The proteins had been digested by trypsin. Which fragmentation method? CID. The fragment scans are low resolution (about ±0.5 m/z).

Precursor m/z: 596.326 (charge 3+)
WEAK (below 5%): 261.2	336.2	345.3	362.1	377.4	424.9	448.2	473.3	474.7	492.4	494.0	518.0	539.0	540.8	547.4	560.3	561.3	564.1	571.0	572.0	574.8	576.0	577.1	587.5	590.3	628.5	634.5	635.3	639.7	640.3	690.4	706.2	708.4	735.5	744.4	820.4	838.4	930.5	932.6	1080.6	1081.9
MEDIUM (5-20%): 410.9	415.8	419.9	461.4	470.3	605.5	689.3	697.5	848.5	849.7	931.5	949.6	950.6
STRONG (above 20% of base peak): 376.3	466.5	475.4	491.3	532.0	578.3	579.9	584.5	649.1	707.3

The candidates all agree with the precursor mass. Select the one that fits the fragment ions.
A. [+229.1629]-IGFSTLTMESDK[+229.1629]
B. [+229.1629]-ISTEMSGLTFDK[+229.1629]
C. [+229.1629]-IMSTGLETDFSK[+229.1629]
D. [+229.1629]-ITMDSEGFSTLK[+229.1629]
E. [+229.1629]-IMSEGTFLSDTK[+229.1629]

Candidate A: [+229.1629]-IGFSTLTMESDK[+229.1629]. Number of matched b and y ions: 14 for A, 4 for B, 3 for C, 3 for D and 6 for E.

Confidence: near certain, 99%
Identified fragments: 376.3: y1 | 377.4: y1 iso1 | 466.5: b7-H2O++ | 470.3: y6++ | 473.3: y2-H2O | 475.4: b7++ | 491.3: y2 | 492.4: y2 iso1 | 532.0: b8-H2O++ | 540.8: b8++ | 547.4: b3 | 560.3: y3-H2O | 578.3: y3 | 605.5: b9++ | 634.5: b4 | 649.1: b10++ | 689.3: y4-H2O | 707.3: y4 | 708.4: y4 iso1 | 735.5: b5 | 820.4: y5-H2O | 838.4: y5 | 848.5: b6 | 849.7: b6 iso1 | 931.5: b7-H2O | 932.6: b7-H2O iso1 | 949.6: b7 | 950.6: b7 iso1 | 1080.6: b8